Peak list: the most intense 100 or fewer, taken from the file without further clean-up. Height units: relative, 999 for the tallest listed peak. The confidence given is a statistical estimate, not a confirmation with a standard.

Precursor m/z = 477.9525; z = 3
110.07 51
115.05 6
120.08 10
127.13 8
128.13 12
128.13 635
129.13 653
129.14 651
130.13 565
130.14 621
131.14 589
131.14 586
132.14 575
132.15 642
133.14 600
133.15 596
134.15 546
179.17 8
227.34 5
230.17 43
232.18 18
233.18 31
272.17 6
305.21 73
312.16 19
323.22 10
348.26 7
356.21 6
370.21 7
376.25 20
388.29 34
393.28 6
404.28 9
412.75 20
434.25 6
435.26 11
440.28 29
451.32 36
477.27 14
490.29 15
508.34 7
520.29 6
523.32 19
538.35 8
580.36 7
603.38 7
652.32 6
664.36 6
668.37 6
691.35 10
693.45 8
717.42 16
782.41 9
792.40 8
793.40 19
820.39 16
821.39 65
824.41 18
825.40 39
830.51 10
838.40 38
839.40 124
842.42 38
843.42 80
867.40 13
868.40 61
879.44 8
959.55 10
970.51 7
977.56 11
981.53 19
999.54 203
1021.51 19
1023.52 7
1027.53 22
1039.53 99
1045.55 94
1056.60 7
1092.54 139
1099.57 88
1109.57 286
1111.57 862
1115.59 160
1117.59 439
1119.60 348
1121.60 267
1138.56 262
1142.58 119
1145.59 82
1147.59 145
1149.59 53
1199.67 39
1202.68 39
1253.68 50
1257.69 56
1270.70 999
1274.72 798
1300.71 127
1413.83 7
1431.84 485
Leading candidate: no reliable match
Neutral mass: 1430.836 Da

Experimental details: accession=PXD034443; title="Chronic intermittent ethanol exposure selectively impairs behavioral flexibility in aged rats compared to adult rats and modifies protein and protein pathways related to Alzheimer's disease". Origin (species): Rattus norvegicus. The sample: material: hippocampus; time: aged (70 weeks old at start); tmt mix: ethanol gavage and water gavage rats; fraction: 6. Proteolytic enzyme: trypsin. MS/MS acquired on Q Exactive HF.